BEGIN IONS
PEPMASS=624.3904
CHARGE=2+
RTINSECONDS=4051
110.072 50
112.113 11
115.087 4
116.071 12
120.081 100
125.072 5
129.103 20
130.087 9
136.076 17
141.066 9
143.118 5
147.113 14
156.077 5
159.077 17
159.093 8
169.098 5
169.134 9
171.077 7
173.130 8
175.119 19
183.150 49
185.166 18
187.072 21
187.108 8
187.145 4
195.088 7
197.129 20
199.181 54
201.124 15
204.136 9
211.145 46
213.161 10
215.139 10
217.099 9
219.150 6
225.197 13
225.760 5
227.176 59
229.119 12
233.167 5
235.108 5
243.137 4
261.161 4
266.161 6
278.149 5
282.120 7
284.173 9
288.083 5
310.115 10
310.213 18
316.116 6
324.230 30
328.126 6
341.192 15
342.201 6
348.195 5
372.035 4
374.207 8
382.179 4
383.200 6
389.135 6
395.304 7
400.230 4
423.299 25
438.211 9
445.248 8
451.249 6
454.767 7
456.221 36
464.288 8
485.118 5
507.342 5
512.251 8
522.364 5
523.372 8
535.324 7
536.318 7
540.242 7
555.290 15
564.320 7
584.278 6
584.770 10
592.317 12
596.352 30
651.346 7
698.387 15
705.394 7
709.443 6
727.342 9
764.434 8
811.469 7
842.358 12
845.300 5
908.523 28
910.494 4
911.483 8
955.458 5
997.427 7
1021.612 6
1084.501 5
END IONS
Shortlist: {"ILLPLYAFLGK": 0.99}
PTMs: none | Precursor error: -2.1 ppm | Intensity explained: 35% | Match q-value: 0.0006 | Measured neutral mass: 1246.766 Da | Order not shown by the fragments: F8-L9
Marked peaks: [(147.113, "y1"), (204.136, "y2"), (464.288, "y4"), (535.324, "y5"), (698.387, "y6"), (811.469, "y7"), (908.523, "y8"), (454.767, "y8++"), (1021.612, "y9"), (227.176, "b2"), (129.103, "y1-H2O"), (130.087, "y1-NH3"), (187.108, "y2-NH3"), (199.181, "a2"), (324.230, "int(LLP)"), (348.195, "int(LYA)"), (374.207, "int(PLY)"), (382.179, "int(YAF)"), (445.248, "int(PLYA)"), (592.317, "int(PLYAF)"), (705.394, "int(PLYAFL)"), (120.081, "immonium F"), (136.076, "immonium Y")]

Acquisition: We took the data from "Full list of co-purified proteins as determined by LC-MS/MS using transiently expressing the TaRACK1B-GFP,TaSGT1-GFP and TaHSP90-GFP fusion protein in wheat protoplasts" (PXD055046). Species: Triticum aestivum. Cleavage enzyme: trypsin. The fragmentation method was HCD.